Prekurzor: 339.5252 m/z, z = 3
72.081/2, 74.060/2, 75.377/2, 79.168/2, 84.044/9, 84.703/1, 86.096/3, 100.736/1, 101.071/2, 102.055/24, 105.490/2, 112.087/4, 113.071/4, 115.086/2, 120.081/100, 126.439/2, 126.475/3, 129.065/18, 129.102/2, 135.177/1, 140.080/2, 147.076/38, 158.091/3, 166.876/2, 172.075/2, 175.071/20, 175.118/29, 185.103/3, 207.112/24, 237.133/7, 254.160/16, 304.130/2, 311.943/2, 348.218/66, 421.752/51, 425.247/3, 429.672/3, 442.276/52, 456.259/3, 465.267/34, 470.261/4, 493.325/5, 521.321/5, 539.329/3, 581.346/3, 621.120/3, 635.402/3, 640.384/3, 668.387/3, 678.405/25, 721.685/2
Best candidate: SSFPRPGIR
Chance of being right: 99%
Other possibilities: none
Mods: none | Formula: C45H73N15O12 | Explained intensity: 75% | From protein: Uncharacterized protein (SMACR_07841, A0A8S8ZTC8) | Location: 308-316 | Organism: Sordaria macrospora | Measured neutral mass: 1015.554 Da
Fragment ions:
ion	m/z
y1	175.118
y4	442.276
y6^2	348.218
y7^2	421.752
y8^2	465.267
b2	175.071
y1-NH3	158.091
y4-NH3	425.247
y5-NH3	581.346
y6-NH3	678.405
y8-H2O^2	456.259
b3-H2O	304.130
a2	147.076
internal PR	254.160
internal PRPGI	521.321
Imm-L/I	86.096
Imm-R-NH3	112.087
Imm-F	120.081

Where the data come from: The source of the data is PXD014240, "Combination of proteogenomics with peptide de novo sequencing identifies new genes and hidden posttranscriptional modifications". The sample was prepared from Sordaria macrospora. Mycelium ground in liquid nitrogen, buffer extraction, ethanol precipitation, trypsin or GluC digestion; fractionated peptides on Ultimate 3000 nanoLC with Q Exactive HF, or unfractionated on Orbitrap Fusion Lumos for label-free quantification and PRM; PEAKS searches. Recorded for this sample: strain: R19027 (wild type); genotype: wild type; genome: PRJNA391581; material: mycelium; time: 7 days; medium: BMM liquid medium; method: trypsin digestion, pH 8. enzyme=trypsin.